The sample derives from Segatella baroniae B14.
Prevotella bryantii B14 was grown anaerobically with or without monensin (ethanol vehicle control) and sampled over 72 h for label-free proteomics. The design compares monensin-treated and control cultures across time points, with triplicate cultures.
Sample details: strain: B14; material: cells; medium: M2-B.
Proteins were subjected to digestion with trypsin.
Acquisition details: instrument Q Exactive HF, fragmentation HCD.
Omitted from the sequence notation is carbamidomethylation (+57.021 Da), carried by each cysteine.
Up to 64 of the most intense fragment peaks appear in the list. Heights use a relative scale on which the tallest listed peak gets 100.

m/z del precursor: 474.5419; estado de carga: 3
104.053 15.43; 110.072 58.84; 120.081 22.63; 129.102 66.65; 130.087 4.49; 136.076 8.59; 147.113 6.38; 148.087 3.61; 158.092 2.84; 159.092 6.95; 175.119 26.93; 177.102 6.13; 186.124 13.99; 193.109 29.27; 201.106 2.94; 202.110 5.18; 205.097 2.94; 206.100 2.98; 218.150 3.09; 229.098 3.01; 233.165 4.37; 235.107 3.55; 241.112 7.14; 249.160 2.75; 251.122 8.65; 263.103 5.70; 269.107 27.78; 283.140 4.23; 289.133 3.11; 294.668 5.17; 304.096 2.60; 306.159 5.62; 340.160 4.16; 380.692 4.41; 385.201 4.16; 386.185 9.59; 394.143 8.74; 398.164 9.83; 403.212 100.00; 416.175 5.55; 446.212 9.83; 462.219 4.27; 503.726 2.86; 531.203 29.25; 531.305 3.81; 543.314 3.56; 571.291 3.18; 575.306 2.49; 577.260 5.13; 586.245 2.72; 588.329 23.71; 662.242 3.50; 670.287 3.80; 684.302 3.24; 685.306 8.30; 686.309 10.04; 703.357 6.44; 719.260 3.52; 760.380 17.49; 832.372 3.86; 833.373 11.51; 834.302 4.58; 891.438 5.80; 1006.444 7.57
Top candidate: HMFDMGDGKPMR - 99%
Formula: C59H92N18O17S3; Mass error: -0.8 ppm; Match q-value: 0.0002; Protein: Uncharacterized protein (PBR_1730, D8DW09); Protein's organism: Segatella baroniae; Order not fixed by the main ion series: H1-M2
Ion assignments:
| m/z | ion |
|---|---|
| 104.05 | M immonium |
| 110.07 | H immonium |
| 120.08 | F immonium |
| 158.09 | y1-NH3+ |
| 175.12 | y1+ |
| 186.12 | internal GK |
| 201.11 | internal PM-CO |
| 202.11 | y3++ |
| 229.10 | internal PM |
| 235.11 | internal FD-CO |
| 241.11 | a2+ |
| 263.10 | internal FD |
| 269.11 | b2+ |
| 289.13 | y2-NH3+ |
| 294.67 | y5++ |
| 304.10 | internal DMG |
| 306.16 | y2+ |
| 380.69 | y7++ |
| 385.20 | y3-H2O+ |
| 386.19 | y3-NH3+ |
| 394.14 | internal MFD |
| 398.16 | b3-H2O+ |
| 403.21 | y3+ |
| 416.18 | b3+ |
| 446.21 | y8++ |
| 503.73 | y9++ |
| 531.20 | b4+ |
| 531.31 | y4+ |
| 577.26 | y10++ |
| 588.33 | y5+ |
| 662.24 | b5+ |
| 703.36 | y6+ |
| 719.26 | b6+ |
| 760.38 | y7+ |
| 1006.44 | y9+ |